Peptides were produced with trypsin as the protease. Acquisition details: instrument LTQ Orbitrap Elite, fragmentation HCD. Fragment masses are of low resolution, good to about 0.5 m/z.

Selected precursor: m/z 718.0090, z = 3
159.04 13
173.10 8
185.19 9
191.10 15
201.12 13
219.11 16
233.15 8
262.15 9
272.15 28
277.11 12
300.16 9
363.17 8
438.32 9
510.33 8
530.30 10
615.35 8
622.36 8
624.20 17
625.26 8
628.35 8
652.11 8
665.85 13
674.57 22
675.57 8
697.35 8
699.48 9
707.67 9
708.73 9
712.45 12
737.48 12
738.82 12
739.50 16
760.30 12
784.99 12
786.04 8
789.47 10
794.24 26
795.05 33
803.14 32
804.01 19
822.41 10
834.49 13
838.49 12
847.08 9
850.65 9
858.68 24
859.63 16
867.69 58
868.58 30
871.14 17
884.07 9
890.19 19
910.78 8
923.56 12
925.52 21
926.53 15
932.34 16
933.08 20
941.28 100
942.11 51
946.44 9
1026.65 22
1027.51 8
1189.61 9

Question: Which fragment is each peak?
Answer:
y4 438.32
y6 +QM 697.35
y7 +H 834.49
y11++ 624.20
y12++ +T 674.57
y13++ +E 738.82
y14++ +Q 803.14
y15++ +E 867.69
y16++ +F 941.28
b2 +TG 159.04
b3 +I 272.15
y2-NH3 277.11

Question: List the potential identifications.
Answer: TGIFEQETNGLQHQMSGFK (99%)

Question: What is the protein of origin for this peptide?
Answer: ABC-type Na+ efflux pump permease component-like protein (Ccel_1178, B8I035, Ruminiclostridium cellulolyticum), residues 73 to 91.